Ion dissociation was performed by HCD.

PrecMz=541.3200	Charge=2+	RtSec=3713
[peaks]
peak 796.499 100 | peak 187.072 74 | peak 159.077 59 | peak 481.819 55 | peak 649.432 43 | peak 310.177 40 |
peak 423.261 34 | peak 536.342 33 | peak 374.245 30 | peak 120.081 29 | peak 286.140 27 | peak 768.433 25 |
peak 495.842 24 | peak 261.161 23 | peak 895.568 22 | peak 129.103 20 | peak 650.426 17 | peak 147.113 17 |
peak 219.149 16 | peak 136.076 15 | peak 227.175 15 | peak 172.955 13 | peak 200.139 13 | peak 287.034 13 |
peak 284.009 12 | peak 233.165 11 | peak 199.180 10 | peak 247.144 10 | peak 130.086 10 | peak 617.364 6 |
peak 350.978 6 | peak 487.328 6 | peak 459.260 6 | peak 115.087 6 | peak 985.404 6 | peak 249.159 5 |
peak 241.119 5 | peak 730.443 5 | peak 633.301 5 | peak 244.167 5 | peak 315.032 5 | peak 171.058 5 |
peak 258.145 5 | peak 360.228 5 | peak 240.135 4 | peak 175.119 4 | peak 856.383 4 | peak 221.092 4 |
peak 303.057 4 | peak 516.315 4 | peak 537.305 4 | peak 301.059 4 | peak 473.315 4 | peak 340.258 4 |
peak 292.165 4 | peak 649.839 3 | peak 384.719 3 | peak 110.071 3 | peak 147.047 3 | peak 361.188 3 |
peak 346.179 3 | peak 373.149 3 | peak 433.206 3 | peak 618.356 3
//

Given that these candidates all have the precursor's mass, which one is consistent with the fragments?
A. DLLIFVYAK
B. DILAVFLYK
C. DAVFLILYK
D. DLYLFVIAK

The peptide is DAVFLILYK (C). Tally of matched b and y ions: 1 for A, 3 for B, 10 for C and 1 for D.

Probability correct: 99%
Marked peaks: {"796.499": "y6+", "187.072": "b2+", "159.077": "a2+", "649.432": "y5+", "310.177": "y2+", "423.261": "y3+", "536.342": "y4+", "374.245": "FLI internal", "120.081": "immonium F", "286.140": "b3+", "261.161": "FL internal", "895.568": "y7+", "129.103": "y1-H2O+", "147.113": "y1+", "219.149": "VF-CO internal", "136.076": "immonium Y", "227.175": "LI internal", "233.165": "FL-CO internal", "199.180": "LI-CO internal", "247.144": "VF internal", "130.086": "y1-NH3+", "487.328": "FLIL internal", "258.145": "a3+", "360.228": "VFL internal", "473.315": "VFLI internal", "340.258": "LIL internal", "292.165": "y2-H2O+", "433.206": "b4+"}